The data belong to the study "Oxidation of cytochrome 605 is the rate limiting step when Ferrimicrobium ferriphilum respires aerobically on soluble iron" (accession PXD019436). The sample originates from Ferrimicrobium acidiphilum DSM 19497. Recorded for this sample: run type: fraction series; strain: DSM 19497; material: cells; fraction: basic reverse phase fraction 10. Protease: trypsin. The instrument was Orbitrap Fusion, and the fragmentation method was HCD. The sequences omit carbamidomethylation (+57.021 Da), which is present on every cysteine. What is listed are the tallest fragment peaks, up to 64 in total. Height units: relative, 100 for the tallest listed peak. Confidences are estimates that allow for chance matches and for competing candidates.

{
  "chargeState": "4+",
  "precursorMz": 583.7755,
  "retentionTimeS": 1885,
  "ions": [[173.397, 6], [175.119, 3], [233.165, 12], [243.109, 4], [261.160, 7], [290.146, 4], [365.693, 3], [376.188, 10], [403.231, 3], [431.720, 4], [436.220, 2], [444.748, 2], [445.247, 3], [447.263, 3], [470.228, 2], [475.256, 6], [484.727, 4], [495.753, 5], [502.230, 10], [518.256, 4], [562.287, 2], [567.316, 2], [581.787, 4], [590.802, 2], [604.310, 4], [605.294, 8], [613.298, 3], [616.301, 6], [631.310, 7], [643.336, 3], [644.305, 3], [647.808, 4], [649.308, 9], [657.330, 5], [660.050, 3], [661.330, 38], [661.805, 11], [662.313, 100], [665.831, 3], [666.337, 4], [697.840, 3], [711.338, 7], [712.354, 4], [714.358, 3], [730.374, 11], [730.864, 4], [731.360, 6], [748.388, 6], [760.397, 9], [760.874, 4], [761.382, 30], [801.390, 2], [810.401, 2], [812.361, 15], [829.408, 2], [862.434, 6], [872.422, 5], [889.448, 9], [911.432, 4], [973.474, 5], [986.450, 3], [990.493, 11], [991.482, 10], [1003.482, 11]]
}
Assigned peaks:
- y1, 175.119
- y2, 290.146
- y4, 502.230
- y6, 812.361
- y7, 911.432
- b11 2+, 581.787
- b12 2+, 661.805
- b13 2+, 711.338
- b14 2+, 760.874
Top candidate: HLGYPAHTLGDCVVYFPDDR
Posterior probability: 0.90
Competing matches: none
Modified residues: only the fixed ones | Calculated monoisotopic mass: 2331.0743 Da | Share of listed intensity explained: 13% | Bond coverage: 7 of 19 | Organism: Ferrimicrobium acidiphilum | Observed mass: 2331.073 Da | Residues the ladder does not order: H1-D11, Y15-F16, P17-D18